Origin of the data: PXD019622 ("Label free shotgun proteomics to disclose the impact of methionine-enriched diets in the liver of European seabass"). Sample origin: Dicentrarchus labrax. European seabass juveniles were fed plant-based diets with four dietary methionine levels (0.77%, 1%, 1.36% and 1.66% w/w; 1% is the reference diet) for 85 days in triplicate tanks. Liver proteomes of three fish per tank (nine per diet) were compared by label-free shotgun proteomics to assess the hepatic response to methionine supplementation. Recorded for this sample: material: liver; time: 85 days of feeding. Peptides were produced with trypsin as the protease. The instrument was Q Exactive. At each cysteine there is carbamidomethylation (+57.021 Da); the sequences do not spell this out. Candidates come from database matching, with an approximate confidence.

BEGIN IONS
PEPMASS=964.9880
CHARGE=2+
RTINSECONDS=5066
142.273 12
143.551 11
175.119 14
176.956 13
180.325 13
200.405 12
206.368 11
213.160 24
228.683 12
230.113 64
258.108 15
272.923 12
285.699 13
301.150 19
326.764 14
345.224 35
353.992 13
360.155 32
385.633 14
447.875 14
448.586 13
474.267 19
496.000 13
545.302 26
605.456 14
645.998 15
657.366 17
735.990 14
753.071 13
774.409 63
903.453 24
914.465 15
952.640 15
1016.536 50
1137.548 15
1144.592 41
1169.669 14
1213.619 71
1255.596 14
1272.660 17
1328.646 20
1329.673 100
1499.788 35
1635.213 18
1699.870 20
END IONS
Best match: TQAEGLGQQLETQAEGIR (prob. 99%)
Chemical formula: C79H133N25O31
Precursor mass error: +0.8 ppm
Explained intensity: 55%
Bonds covered: 14 of 17
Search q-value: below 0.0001
Precursor neutral mass: 1927.961 Da
Order taken from the database: G5-L6, T12-Q13, G16-I17
Marked peaks: 175.119: y1 | 230.113: b2 | 258.108: internal-AEG | 301.150: b3 | 345.224: y3 | 474.267: y4 | 545.302: y5 | 774.409: y7 | 903.453: y8 | 914.465: y17^2 | 1016.536: y9 | 1137.548: b11-18 | 1144.592: y10 | 1272.660: y11 | 1329.673: y12 | 1499.788: y14 | 1699.870: y16